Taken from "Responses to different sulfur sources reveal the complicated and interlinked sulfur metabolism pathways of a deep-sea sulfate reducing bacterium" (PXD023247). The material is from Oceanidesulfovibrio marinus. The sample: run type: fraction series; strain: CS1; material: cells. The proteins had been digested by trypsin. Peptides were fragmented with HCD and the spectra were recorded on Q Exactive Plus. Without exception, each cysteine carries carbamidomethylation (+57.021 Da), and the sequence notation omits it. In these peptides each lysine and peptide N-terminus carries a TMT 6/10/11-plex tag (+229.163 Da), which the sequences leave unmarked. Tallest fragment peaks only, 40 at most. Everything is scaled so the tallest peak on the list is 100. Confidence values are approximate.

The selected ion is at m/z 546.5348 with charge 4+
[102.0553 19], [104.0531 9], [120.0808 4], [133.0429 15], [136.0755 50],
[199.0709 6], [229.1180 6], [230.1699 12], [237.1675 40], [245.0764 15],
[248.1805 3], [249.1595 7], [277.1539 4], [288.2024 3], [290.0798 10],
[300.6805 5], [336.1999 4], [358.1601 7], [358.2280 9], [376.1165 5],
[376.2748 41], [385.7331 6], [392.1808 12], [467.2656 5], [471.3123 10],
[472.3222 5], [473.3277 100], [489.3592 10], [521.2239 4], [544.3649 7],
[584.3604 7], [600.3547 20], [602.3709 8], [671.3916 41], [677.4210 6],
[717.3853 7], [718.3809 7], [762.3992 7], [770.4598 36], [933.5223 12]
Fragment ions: y(1) (376.2748), y(2) (473.3277), y(2)^2 (237.1675), y(3) (602.3709), y(4) (762.3992), b(1) (358.2280), b(2) (471.3123), b(3) (600.3547), b(4) (671.3916), b(5) (770.4598), b(6) (933.5223), y(3)-18 (584.3604), int(LD) (229.1180), int(DE) (245.0764), int(YL-28) (249.1595), int(YL) (277.1539), int(CE) (290.0798), int(LDE) (358.1601), int(DEM) (376.1165), int(YLD) (392.1808), int(YLDE) (521.2239), immonium E (102.0553), immonium M (104.0531), immonium C(cam) (133.0429), immonium Y (136.0755), intact tag (230.1699)
Candidate peptides:
  QIEAVYLDEMCEPK [99%]
Precursor error: +2.1 ppm; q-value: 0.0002